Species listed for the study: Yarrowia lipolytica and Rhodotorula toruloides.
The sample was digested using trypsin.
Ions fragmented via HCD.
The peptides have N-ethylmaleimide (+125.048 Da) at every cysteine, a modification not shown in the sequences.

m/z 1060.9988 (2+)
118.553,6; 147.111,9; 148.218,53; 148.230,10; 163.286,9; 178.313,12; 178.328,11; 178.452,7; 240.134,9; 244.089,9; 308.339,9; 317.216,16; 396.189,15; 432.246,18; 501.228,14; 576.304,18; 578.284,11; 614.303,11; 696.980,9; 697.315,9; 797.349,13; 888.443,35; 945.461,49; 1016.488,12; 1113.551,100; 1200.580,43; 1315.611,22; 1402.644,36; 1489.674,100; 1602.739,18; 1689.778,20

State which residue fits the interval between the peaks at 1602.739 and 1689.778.
With a residue mass of 87.032, serine (S) matches the gap of 87.039.

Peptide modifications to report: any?
Yes, the following: deamidation on N20.

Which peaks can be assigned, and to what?
147.111: y1+, 240.134: b3-H2O+, 317.216: y3+, 432.246: y4+, 501.228: b6-H2O+, 576.304: y6+, 614.303: b7-H2O+, 888.443: y9+, 945.461: y10+, 1016.488: y11+, 1113.551: y12+, 1200.580: y13+, 1315.611: y14+, 1402.644: y15+, 1489.674: y16+, 1602.739: b18+, 1689.778: b19+

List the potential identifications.
- GSLSSSISSDSPAGPSQGSN[+0.9840]AVK (very high)

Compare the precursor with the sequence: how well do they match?
The error is -1.8 ppm, given a calculated m/z of 1061.0007.

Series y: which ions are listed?
y1, y3, y4, y6, y9, y10, y11, y12, y13, y14, y15 and y16.

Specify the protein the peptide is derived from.
BY PROTMAP: gi|472587693|gb|EMS25189.1| DNA polymerase phi subunit [Rhodosporidium toruloides NP11] gi|647398750|emb|CDR42965.1| RHTO0S07e05952g1_1 [Rhodosporidium toruloides] (FGENESH: predicted gene_7.177, A0A0K3CL55, Rhodotorula toruloides), residues 262 to 284.